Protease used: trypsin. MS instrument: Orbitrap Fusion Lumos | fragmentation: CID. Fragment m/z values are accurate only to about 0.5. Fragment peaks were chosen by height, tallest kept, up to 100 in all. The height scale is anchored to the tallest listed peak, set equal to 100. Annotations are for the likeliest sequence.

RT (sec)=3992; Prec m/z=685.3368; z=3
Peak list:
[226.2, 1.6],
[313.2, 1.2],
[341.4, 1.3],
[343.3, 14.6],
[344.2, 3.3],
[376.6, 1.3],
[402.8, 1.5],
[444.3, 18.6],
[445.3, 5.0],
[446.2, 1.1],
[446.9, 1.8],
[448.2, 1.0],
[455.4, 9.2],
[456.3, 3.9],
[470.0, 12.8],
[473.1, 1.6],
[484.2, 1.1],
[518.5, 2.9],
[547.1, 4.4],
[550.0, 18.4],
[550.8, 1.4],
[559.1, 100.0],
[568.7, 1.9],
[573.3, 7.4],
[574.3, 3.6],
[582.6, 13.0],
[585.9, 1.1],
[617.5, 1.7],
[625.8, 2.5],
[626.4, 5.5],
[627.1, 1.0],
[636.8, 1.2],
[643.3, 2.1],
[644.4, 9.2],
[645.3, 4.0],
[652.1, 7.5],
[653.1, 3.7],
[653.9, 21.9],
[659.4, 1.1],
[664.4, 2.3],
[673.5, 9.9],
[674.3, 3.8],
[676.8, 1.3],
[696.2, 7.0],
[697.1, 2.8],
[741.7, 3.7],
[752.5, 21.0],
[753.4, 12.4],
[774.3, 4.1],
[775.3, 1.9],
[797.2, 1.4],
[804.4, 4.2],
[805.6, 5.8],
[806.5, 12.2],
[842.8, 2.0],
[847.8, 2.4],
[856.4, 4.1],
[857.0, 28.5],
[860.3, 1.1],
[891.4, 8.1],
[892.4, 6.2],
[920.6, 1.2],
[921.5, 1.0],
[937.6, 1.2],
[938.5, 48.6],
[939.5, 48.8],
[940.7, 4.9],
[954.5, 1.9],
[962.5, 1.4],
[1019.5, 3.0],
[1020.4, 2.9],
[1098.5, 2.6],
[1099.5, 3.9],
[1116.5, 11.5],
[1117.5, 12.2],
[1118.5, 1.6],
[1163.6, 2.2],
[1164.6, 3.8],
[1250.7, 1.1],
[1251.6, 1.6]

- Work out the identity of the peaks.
  y3 +PAR at 343.3, y4 +T at 444.3, y5 +E at 573.3, y6 +A at 644.4, y7 +C(cam) at 804.4, y8 +S at 891.4, y9 +A at 962.5, y10 +G at 1019.5, y11 +P at 1116.5, y11^2 at 559.1, y12^2 +W at 652.1, b2 +(tmt)-PQ at 455.4, b5 +PEA at 752.5, b6 +W at 938.5, b6^2 at 470.0, b9 +PGA at 1163.6, b9^2 at 582.6, b10 +S at 1250.7, b10^2 at 625.8, y11-18 at 1098.5, y11-17 at 1099.5, y11-18^2 at 550.0, b4-17 at 664.4, y4 isotope at 445.3, b2 isotope at 456.3, y5 isotope at 574.3, y6 isotope at 645.3, b5 isotope at 753.4

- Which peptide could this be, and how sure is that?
  1. (tmt)-PQPEAWPGASC(cam)AETPAR 0.99

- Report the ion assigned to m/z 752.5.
  Peak at m/z 752.5, assigned b5: the first 5 residues (PQPEA), charge 1+.

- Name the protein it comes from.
  Ubiquitin thioesterase otulin (OTULIN, Q96BN8), residues 7 to 23.

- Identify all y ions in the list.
  y3, y4, y5, y6, y7, y8, y9, y10, y11 and y12.

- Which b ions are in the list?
  b2, b5, b6, b9 and b10.